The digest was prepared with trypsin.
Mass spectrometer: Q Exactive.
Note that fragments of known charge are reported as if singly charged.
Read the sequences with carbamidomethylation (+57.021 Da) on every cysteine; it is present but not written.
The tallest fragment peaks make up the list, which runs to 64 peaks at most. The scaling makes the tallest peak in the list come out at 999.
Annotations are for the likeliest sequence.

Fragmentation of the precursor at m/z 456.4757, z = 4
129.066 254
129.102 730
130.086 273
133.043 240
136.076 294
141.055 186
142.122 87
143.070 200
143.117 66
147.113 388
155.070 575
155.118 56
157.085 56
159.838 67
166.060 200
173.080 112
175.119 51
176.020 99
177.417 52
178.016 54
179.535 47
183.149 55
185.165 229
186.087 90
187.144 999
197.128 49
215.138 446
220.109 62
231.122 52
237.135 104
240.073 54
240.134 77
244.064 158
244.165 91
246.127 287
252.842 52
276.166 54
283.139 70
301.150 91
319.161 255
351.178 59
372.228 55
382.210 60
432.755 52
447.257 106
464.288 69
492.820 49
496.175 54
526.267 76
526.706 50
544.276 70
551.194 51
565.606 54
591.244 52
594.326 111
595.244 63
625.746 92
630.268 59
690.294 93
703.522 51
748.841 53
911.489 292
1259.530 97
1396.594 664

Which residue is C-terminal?
Lysine (K)

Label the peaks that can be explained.
129.102 (y1-H2O), 130.086 (y1-NH3), 133.043 (C(cam) immonium), 147.113 (y1), 187.144 (a2), 197.128 (b2-H2O), 215.138 (b2), 301.150 (y7³⁺), 319.161 (y3), 351.178 (VHN internal), 447.257 (y4), 496.175 (HNED internal), 594.326 (y5), 630.268 (y10²⁺), 690.294 (y11-NH3²⁺), 1259.530 (y10), 1396.594 (y11)

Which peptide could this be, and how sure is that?
ITIVHNEDCFFKGDK (very strong)